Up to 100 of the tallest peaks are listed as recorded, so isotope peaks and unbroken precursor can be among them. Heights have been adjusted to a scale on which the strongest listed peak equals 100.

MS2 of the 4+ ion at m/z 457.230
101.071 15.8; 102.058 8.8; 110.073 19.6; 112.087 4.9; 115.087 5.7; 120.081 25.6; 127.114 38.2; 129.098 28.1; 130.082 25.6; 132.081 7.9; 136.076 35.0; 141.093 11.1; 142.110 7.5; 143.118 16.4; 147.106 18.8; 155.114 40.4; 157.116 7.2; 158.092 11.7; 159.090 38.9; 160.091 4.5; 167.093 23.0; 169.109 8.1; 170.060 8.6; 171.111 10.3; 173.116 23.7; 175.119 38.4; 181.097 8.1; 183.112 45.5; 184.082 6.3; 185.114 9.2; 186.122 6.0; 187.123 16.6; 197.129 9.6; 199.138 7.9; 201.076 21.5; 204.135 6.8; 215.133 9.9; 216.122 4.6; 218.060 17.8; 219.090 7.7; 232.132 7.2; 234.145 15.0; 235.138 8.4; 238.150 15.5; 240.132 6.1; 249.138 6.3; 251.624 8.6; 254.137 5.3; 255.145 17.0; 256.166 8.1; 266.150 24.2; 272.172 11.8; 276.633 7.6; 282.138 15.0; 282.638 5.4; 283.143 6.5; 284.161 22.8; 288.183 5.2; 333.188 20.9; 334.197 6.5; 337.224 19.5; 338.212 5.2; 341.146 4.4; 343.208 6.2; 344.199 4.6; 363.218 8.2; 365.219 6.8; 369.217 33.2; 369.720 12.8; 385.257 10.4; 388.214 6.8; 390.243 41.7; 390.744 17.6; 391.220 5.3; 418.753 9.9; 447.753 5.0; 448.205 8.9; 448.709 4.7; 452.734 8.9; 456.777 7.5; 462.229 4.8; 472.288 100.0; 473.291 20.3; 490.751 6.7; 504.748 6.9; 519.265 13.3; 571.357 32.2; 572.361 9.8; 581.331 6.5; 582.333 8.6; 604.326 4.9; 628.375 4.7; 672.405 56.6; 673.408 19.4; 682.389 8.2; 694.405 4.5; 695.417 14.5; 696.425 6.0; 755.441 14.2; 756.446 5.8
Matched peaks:
y1 +R	175.119
y3 +GT	333.188
y4 +W	519.265
b7^2	448.205
b8^2 +L	504.748
y1-NH3	158.092
y4-NH3^2	251.624
b2-H2O	197.129
precursor-H2O^4	452.734
Imm-H	110.073
Imm-R-NH3	112.087
Imm-Y	136.076
Imm-W	159.090
b7^2 M+1	448.709
Top hit: LTH[+57.0215]YHEGLPTTWGTR [0.10]; LTHYH[+57.0215]EGLPTTWGTR [0.10]; [+57.0215]-LTHYHEGLPTTWGTR [0.10]
The fragments leave the site open.

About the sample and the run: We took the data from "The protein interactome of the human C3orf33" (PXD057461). Species: Homo sapiens. Sample details: strain: U2OS; material: cells; genotype: stable expression of 3xFlag-tagged C3orf33; treatment: anti-Flag affinity purification; medium: DMEM high glucose with 10% FBS; extract: anti-Flag bead eluate (3xFlag peptide competition). The digestion used trypsin. Measured on Q Exactive.